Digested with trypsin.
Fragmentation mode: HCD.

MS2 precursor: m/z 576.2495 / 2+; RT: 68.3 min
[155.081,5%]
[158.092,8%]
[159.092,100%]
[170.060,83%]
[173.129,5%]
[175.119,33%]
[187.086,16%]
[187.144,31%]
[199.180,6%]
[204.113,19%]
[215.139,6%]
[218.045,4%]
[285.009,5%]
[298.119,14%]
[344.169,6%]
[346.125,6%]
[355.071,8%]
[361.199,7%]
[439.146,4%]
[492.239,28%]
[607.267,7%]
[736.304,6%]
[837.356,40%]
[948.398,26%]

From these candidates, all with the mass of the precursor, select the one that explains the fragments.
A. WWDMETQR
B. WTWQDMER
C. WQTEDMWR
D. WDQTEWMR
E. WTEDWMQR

Answer: C
Matches among the b and y ions: 1 for A, 1 for B, 6 for C, 2 for D and 1 for E.

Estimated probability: 99%
Assignments:
158.092 → y1-NH3+
159.092 → W immonium
175.119 → y1+
298.119 → b2-NH3+
344.169 → y2-NH3+
346.125 → int TED
361.199 → y2+
492.239 → y3+
607.267 → y4+
736.304 → y5+
837.356 → y6+